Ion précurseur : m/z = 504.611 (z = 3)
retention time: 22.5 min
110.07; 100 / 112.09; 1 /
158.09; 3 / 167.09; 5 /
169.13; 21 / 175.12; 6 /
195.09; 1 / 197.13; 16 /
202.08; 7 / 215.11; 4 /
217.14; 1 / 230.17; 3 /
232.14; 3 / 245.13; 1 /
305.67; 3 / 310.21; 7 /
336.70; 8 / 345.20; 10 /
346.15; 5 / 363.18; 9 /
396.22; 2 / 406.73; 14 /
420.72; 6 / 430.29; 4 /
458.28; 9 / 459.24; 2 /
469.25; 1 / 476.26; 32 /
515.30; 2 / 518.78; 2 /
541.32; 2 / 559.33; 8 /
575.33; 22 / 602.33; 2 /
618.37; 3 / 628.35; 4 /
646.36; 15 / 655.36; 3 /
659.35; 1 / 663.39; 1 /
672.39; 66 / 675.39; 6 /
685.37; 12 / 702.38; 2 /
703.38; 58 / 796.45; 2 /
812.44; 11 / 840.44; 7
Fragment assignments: 175.12: y1, 232.14: y2, 363.18: y3, 476.26: y4, 575.33: y5, 672.39: y6, 336.70: y6^2, 345.20: b1, 458.28: b2, 559.33: b3, 646.36: b4, 703.38: b5, 840.44: b6, 420.72: b6^2, 469.25: b7^2, 518.78: b8^2, 158.09: y1-NH3, 215.11: y2-NH3, 346.15: y3-NH3, 459.24: y4-NH3, 655.36: y6-NH3, 541.32: b3-H2O, 628.35: b4-H2O, 685.37: b5-H2O, 430.29: a2, 618.37: a4, 675.39: a5, 812.44: a6, 167.09: int(GH-CO), 169.13: int(PV-CO), 195.09: int(GH), 197.13: int(PV), 217.14: int(IM-CO), 245.13: int(IM), 310.21: int(PVI), 110.07: imm. H, 112.09: imm. R-NH3, 230.17: tag ion
Assignment: [TMT6plex]-DITSGHPVIMGR - 99%
Theoretical neutral mass: 1510.8129 Da
Intensity explained: 93%
Bond coverage: 11 of 11
Source protein: Dihydrofolate reductase (EG352_18815, A0AAD1DWM1)
Position in protein: 33-44
Neutral mass: 1510.811 Da
Residues whose order the peaks leave open: none

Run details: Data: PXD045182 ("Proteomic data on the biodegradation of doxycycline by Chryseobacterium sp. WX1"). Organism: Chryseobacterium sp. P567. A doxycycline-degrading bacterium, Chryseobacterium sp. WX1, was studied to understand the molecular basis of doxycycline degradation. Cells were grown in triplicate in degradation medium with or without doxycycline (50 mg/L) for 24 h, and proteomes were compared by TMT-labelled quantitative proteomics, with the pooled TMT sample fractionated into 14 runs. Recorded for this sample: strain: WX1; material: cells; time: 24 h; medium: doxycycline degradation medium. Protease for the digest: trypsin. Fragmentation: HCD; instrument: Orbitrap Exploris 480.